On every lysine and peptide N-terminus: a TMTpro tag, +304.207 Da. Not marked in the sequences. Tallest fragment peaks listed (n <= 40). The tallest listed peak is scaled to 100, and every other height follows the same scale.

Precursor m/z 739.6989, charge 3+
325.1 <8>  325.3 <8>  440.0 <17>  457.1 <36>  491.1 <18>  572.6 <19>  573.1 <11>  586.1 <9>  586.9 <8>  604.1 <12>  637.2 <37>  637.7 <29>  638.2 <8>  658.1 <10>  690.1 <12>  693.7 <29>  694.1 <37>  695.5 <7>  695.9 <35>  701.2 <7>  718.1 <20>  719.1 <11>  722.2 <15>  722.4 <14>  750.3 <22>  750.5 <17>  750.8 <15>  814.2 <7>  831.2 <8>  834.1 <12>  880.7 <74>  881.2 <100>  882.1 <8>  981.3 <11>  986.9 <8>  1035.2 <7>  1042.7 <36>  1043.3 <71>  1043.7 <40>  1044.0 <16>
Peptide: DQQSAFYEILNM[Oxidation]PNLN
Confidence: 0.90
PTMs: oxidation on M12 | Calculated monoisotopic mass: 2216.0744 Da | Precursor mass error: +0.2 ppm | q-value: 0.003 | Protein match: Immunoglobulin G-binding protein A (spa, P38507) | Neutral mass: 2216.075 Da
Marked peaks:
457.1 y4
604.1 y5
718.1 y6
831.2 y7
834.1 b5
981.3 b6
637.2 b8++
694.1 b9++
750.3 b10++
881.2 b12++
986.9 b14++
1043.3 b15++
440.0 y4-NH3
586.1 y5-H2O
701.2 y6-NH3
814.2 y7-NH3
658.1 b3-H2O
719.1 y6 isotope

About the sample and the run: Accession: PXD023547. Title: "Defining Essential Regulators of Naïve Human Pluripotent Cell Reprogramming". Species of origin: Homo sapiens. Sample conditions: material: pluripotent stem cell chromatin; extract: anti-PCGF3+5 chromatin immunoprecipitation (RIME). The protease used was trypsin. Instrument: Orbitrap Fusion Lumos; fragmentation: CID. Fragments were measured at unit resolution, so match them within 0.5 m/z.